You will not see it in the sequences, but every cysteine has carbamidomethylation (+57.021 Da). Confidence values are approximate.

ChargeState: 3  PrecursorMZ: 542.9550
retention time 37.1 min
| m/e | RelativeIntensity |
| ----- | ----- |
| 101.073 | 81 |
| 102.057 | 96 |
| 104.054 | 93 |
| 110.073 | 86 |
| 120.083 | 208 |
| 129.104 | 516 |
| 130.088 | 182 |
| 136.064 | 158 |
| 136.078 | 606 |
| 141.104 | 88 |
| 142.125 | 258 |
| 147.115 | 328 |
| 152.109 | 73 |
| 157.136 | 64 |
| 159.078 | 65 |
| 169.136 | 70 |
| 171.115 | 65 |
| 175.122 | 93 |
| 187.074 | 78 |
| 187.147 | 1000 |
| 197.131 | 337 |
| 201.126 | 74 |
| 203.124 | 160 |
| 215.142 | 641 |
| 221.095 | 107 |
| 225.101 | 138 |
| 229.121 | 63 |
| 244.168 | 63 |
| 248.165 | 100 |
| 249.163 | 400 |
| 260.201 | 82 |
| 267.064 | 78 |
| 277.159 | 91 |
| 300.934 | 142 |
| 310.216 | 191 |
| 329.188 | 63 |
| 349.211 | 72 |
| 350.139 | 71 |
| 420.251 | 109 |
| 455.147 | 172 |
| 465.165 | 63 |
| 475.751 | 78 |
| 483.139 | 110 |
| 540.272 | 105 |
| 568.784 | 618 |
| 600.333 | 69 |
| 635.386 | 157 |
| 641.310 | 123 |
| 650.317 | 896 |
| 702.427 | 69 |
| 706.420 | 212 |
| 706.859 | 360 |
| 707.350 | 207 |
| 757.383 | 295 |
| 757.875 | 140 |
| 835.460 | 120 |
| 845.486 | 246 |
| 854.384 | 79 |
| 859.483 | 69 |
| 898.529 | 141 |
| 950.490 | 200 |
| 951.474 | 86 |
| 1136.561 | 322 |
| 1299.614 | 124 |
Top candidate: ITLYGEDEASKATTK
Chance of being right: 99%
Runners-up: none in contention
Chemical formula: C70H115N17O27
Precursor mass error: +17.4 ppm
Share of listed intensity explained: 70%
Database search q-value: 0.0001
Organism: Brochothrix thermosphacta
Precursor neutral mass: 1625.843 Da
Order not shown by the fragments: S10-K11
Labelled peaks: {"102.057": "imm E", "129.104": "y1-H2O", "130.088": "y1-NH3", "136.078": "imm Y", "147.115": "y1", "159.078": "int. AS", "187.074": "int. GE", "187.147": "a2", "197.131": "b2-H2O", "215.142": "b2", "221.095": "int. YG", "248.165": "y2", "249.163": "int. LY-CO", "277.159": "int. LY", "310.216": "b3-H2O", "349.211": "y3", "350.139": "int. YGE", "420.251": "y4", "465.165": "int. YGED", "475.751": "y9^2+", "540.272": "y10^2+", "568.784": "y11^2+", "635.386": "y6", "641.310": "y12-H2O^2+", "650.317": "y12^2+", "706.420": "y7", "706.859": "y13^2+", "757.383": "y14^2+", "835.460": "y8", "950.490": "y9", "1136.561": "y11"}

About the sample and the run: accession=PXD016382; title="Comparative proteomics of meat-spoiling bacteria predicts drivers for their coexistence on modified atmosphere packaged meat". Sample details: material: bacterial cells; medium: meat simulation medium; time: exponential growth phase. Peptides were generated by digestion with trypsin. The fragmentation method was HCD, and the measurements were made on Q Exactive HF-X.